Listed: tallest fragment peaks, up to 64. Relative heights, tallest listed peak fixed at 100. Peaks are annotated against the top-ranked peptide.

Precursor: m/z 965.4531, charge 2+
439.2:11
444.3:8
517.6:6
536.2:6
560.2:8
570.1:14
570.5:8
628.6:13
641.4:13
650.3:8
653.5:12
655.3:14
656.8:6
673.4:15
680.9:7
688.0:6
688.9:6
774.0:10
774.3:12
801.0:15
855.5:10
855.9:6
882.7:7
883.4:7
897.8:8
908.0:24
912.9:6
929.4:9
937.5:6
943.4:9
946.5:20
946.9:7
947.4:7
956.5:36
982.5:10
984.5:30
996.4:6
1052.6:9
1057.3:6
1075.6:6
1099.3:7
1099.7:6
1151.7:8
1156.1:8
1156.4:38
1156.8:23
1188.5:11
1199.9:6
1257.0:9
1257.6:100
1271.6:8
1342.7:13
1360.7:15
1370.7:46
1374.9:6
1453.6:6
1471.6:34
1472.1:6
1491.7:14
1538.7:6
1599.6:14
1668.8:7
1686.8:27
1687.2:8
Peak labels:
y_3: 439.2
b_5: 560.2
y_4: 570.1
y_5: 641.4
b_6-H2O: 655.3
b_6: 673.4
b_13++: 680.9
b_7: 774.3
y_7: 855.5
y_16++: 908.0
b_9-NH3: 929.4
b_9: 946.5
parent-H2O++: 956.5
y_8: 984.5
b_10-H2O: 1057.3
b_10: 1075.6
y_10: 1156.4
b_11: 1188.5
y_11: 1257.6
b_12-H2O: 1271.6
b_13-H2O: 1342.7
b_13: 1360.7
y_12: 1370.7
y_13-H2O: 1453.6
y_13: 1471.6
b_14: 1491.7
y_14: 1599.6
y_15-H2O: 1668.8
y_15: 1686.8
Best hit: DKSQTITGDELTAMYEK
Confidence: 99%
Mods: none | Chemical formula: C81H132N20O32S | Precursor mass error: -6.3 ppm | Intensity explained: 67% | Bonds covered: 13 of 16 | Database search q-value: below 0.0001 | From protein: phosphopyruvate hydratase (AB1Y20_011702, A0AB34IJ96) | Residues: 276-292 | Taxon: Prymnesium parvum | Residues whose order the peaks leave open: G8-D9, Y15-K17

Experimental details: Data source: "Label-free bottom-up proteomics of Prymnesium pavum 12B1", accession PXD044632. Sampled organism(s): Prymnesium parvum. The sample: strain: 12B1; material: lyophilized cell pellet; extract: tryptic peptides (urea/SDS lysate). Digestion protease: trypsin. Instrument used: Orbitrap Fusion. Fragmentation used: CID. The fragment scans are low resolution (about ±0.5 m/z).